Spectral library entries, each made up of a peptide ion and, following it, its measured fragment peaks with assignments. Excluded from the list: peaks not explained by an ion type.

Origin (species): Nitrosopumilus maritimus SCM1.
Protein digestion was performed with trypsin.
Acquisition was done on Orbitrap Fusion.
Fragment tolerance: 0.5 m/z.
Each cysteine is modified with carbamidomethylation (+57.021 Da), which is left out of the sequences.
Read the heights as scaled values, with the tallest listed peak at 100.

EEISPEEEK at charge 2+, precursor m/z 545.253
Masse 631.37, Int. 100.0 (y5) / Masse 718.38, Int. 94.2 (y6) / Masse 129.11, Int. 92.2 (y1-H2O) / Masse 147.10, Int. 48.6 (y1)
Masse 831.49, Int. 46.3 (y7) / Masse 536.37, Int. 44.1 (precursor-H2O++) / Masse 259.12, Int. 41.9 (b2) / Masse 354.21, Int. 40.1 (b3-H2O)
Masse 632.32, Int. 37.4 (y5 isotope) / Masse 231.14, Int. 26.5 (a2) / Masse 719.39, Int. 25.4 (y6 isotope)
Reliability: 99%

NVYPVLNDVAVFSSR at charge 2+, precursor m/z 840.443
Masse 1303.77, Int. 100.0 (y12) / Masse 214.13, Int. 36.9 (b2) / Masse 186.10, Int. 30.4 (a2) / Masse 733.96, Int. 29.4 (y13++)
Masse 1107.70, Int. 27.2 (y10) / Masse 652.38, Int. 24.3 (y12++) / Masse 377.17, Int. 22.2 (b3) / Masse 994.54, Int. 19.4 (y9)
Masse 1466.84, Int. 13.0 (y13) / Masse 1467.84, Int. 13.0 (y13 isotope) / Masse 1108.61, Int. 12.3 (y10 isotope) / Masse 136.11, Int. 11.7 (imm. Y)
Masse 765.49, Int. 9.8 (y7) / Masse 666.45, Int. 9.1 (y6) / Masse 595.38, Int. 9.1 (y5) / Masse 880.53, Int. 8.5 (y8)
Masse 197.13, Int. 7.7 (b2-NH3) / Masse 995.59, Int. 7.1 (y9 isotope) / Masse 496.32, Int. 7.0 (y4) / Masse 1206.68, Int. 5.7 (y11)
Masse 766.47, Int. 4.9 (y7 isotope) / Masse 359.17, Int. 4.9 (b3-H2O)
Reliability: 99%

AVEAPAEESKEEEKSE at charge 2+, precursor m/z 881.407
Masse 1391.65, Int. 100.0 (y12) / Masse 696.35, Int. 64.1 (y12++) / Masse 1392.68, Int. 53.3 (y12 isotope) / Masse 171.10, Int. 41.9 (b2)
Masse 300.11, Int. 40.0 (b3) / Masse 143.13, Int. 29.6 (a2) / Masse 796.42, Int. 25.3 (y14++) / Masse 731.86, Int. 24.1 (y13++)
Masse 371.18, Int. 23.6 (b4) / Masse 872.45, Int. 18.5 (precursor-H2O++) / Masse 363.19, Int. 16.2 (y3) / Masse 807.91, Int. 14.8 (b15++)
Masse 965.49, Int. 12.7 (y8) / Masse 1223.64, Int. 11.7 (y10) / Masse 1591.77, Int. 11.1 (y14) / Masse 1462.69, Int. 10.7 (y13)
Masse 1076.54, Int. 10.4 (y9-H2O) / Masse 1294.69, Int. 9.6 (y11) / Masse 1399.65, Int. 9.5 (b13) / Masse 1592.78, Int. 8.3 (y14 isotope)
Masse 1373.66, Int. 8.1 (y12-H2O) / Masse 878.49, Int. 7.9 (y7) / Masse 1094.53, Int. 7.8 (y9) / Masse 668.28, Int. 7.5 (b7)
Masse 722.87, Int. 7.4 (y13-H2O++) / Masse 1077.64, Int. 7.2 (y9-H2O isotope) / Masse 750.40, Int. 6.7 (y6)
Reliability: 99%